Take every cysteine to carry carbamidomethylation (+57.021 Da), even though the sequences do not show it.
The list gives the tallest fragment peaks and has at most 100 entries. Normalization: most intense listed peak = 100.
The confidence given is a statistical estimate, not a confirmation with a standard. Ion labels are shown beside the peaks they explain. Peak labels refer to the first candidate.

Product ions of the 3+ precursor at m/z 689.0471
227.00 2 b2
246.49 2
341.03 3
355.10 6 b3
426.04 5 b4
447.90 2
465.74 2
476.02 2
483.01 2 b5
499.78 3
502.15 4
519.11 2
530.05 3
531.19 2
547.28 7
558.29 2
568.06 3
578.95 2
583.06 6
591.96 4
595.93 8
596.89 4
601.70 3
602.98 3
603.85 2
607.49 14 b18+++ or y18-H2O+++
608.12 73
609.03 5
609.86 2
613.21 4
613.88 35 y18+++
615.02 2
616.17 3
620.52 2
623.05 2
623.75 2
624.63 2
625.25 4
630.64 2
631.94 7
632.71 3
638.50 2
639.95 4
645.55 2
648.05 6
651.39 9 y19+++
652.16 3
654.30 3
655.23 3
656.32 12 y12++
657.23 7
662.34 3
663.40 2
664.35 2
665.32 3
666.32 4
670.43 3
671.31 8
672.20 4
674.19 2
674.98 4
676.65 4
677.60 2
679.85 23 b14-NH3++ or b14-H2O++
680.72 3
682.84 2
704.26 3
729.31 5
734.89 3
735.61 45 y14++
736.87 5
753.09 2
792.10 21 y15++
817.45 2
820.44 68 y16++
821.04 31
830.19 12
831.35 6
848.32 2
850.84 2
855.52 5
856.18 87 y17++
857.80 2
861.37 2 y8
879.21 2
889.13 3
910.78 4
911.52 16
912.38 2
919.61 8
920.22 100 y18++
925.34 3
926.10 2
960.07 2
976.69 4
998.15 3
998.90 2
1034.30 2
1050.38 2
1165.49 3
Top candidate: LLQAGLSAEAIHGNKSQTAR (confidence 99%)
PTMs: none
Chemical formula: C87H149N29O29
Theoretical neutral mass: 2064.1076 Da
Precursor error: +5.7 ppm
Share of listed intensity explained: 53%
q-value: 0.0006
Source protein: ATP-dependent RNA helicase CshA (C8U37_11537, A0A2T5IGJ4)
Taxon: Trichococcus patagoniensis
Residues the ladder does not order: S7-A8, E9-H12, G13-R20

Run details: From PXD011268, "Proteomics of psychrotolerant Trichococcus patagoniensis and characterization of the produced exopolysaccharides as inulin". The material is from Trichococcus patagoniensis. Conditions of this sample: strain: DSM 18806T; material: cells; treatment: growth at 0 °C; extract: French press lysate, in-gel tryptic digest; fraction: gel slice c. The digestion used trypsin. MS2 spectra: CID, acquired on LTQ Orbitrap. Fragment m/z values are accurate only to about 0.5.